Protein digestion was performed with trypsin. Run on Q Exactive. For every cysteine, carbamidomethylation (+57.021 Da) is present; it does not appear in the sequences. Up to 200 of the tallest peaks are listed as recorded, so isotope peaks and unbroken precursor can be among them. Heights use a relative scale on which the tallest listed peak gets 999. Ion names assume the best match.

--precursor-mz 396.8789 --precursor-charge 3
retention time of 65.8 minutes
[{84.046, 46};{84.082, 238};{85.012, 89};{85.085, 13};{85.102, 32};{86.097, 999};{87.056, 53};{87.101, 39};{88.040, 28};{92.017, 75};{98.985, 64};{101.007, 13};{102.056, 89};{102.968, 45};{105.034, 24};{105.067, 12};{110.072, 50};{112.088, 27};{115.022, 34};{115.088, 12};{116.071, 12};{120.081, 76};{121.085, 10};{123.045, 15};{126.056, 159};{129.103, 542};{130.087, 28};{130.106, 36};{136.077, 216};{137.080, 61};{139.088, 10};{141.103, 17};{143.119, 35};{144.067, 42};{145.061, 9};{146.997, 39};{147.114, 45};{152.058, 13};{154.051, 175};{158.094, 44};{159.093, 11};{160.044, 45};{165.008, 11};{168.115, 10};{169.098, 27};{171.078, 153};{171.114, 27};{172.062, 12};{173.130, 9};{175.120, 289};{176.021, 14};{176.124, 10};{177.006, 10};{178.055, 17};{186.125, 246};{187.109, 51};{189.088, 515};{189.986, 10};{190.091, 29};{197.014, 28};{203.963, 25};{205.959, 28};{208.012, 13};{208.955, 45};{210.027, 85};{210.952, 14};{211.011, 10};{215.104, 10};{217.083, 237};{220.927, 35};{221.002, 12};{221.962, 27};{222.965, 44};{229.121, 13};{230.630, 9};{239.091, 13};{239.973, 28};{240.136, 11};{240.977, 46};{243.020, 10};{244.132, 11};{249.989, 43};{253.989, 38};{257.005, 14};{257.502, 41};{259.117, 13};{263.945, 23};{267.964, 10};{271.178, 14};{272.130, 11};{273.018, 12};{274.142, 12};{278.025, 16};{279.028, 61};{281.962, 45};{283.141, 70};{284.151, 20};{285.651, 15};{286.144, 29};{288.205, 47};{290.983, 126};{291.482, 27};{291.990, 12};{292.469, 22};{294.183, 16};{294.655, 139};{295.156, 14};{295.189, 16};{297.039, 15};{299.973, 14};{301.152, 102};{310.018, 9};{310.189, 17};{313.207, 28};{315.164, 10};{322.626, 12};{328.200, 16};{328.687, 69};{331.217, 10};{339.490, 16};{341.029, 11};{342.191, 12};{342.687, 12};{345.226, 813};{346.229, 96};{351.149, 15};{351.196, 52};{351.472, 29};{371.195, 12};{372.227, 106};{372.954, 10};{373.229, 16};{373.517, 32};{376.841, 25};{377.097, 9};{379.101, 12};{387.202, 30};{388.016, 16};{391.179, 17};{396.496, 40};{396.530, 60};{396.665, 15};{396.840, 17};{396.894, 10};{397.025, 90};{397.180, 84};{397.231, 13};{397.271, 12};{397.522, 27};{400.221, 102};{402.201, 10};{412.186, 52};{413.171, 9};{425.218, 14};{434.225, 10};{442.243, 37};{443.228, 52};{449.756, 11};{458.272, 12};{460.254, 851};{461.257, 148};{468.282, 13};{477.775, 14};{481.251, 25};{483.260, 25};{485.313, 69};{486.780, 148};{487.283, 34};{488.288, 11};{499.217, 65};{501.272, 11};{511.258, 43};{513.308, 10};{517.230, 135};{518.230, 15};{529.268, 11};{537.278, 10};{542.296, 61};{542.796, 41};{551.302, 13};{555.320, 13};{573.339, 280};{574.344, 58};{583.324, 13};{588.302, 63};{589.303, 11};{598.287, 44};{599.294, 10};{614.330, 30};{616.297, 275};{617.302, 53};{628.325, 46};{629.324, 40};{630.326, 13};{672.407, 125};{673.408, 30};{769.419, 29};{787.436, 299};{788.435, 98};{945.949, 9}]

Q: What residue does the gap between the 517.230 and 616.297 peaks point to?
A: The residue matching the gap of 99.067 is valine (V), residue mass 99.068.

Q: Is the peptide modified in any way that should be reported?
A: The answer is no.

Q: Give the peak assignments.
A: [(175.120, "y1"), (288.205, "y2"), (345.226, "y3"), (460.254, "y4"), (230.630, "y4++"), (573.339, "y5"), (672.407, "y6"), (787.436, "y7"), (458.272, "y8++"), (486.780, "y9++"), (551.302, "y10++"), (217.083, "b2"), (402.201, "b4"), (517.230, "b5"), (259.117, "b5++"), (616.297, "b6"), (158.094, "y1-NH3"), (271.178, "y2-NH3"), (328.200, "y3-NH3"), (442.243, "y4-H2O"), (443.228, "y4-NH3"), (769.419, "y7-H2O"), (449.756, "y8-NH3++"), (477.775, "y9-H2O++"), (542.296, "y10-H2O++"), (499.217, "b5-H2O"), (598.287, "b6-H2O"), (189.088, "a2"), (588.302, "a6"), (143.119, "int GI-CO"), (171.114, "int GI"), (186.125, "int GK"), (187.109, "int DV-CO"), (215.104, "int DV"), (229.121, "int LD"), (244.132, "int KD"), (286.144, "int LDG"), (301.152, "int GKD"), (400.221, "int GKDV"), (84.046, "imm. E-H2O"), (84.082, "imm. K-NH3"), (86.097, "imm. L/I"), (88.040, "imm. D"), (102.056, "imm. E"), (112.088, "imm. R-NH3"), (85.085, "imm. K-NH3 13C"), (87.101, "imm. L/I 13C"), (176.124, "y1 13C"), (190.091, "a2 13C"), (346.229, "y3 13C"), (461.257, "y4 13C"), (487.283, "y9++ 13C"), (518.230, "b5 13C"), (542.796, "y10-H2O++ 13C"), (574.344, "y5 13C"), (589.303, "a6 13C"), (599.294, "b6-H2O 13C"), (617.302, "b6 13C"), (673.408, "y6 13C"), (788.435, "y7 13C")]

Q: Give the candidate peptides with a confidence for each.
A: SEGKDVLDGIR
Match probability: 0.99
Alternative assignments: none

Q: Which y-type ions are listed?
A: y1, y2, y3, y4, y5, y6, y7, y8, y9 and y10.